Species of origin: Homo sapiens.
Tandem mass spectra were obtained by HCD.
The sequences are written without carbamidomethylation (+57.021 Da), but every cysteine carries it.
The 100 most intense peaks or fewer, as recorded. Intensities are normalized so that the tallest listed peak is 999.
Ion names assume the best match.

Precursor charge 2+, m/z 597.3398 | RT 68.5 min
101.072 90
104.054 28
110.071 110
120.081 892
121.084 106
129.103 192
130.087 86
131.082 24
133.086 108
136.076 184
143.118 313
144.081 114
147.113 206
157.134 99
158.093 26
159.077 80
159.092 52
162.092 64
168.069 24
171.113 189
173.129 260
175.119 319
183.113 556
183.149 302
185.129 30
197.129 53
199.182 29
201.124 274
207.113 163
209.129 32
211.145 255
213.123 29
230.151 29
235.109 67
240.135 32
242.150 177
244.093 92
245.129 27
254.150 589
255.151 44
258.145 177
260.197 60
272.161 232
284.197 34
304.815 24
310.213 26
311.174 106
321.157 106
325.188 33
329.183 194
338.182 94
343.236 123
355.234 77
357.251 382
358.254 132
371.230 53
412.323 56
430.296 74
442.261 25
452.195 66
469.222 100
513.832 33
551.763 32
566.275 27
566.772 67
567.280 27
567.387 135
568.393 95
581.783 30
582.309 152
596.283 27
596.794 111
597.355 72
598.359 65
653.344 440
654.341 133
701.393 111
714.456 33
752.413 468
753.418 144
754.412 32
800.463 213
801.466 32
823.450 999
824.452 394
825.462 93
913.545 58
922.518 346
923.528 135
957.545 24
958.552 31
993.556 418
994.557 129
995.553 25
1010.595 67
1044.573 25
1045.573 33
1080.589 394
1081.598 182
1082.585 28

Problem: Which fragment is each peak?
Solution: y7 at 823.450, b3-H2O at 254.150, b2-H2O at 183.113, y6 at 752.413, y5 at 653.344, y9 at 993.556, y7 isotope at 824.452, y10 at 1080.589, y8 at 922.518, y1 at 175.119, internal-AV-CO at 143.118, b2 at 201.124, a2 at 173.129, b3 at 272.161, internal-SAVA at 329.183, internal-AV at 171.113, imm. Y at 136.076, y10 isotope at 1081.598, internal-SAV at 258.145, internal-AVA at 242.150, y4 at 582.309, y6 isotope at 753.418, y8 isotope at 923.528, y9 isotope at 994.557, a4 at 343.236, y2-NH3 at 321.157, y3 at 469.222, internal-AL-CO at 157.134, y2 at 338.182, y7 2nd isotope at 825.462, internal-SA at 159.077, internal-AVAL at 355.234, y3-NH3 at 452.195, b4 at 371.230, b3-H2O isotope at 255.151, internal-VAL at 284.197, internal-SAV-H2O at 240.135, internal-AL at 185.129, imm. M at 104.054, y1-NH3 at 158.093, y9 2nd isotope at 995.553, internal-SA-CO at 131.082

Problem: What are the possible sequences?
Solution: ISAVAVALMYR
Confidence in the match: 99%

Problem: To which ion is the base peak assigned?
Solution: The peak at m/z 823.450 is assigned to y7, which represents the last 7 residues (AVALMYR), charge 1+.

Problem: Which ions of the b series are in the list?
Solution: b2, b3 and b4.

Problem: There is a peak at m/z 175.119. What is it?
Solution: The ion y1 gives the peak at m/z 175.119; it corresponds to the last residue (R), charge 1+.

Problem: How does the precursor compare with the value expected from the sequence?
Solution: Calc. m/z 597.3392, error +1.0 ppm.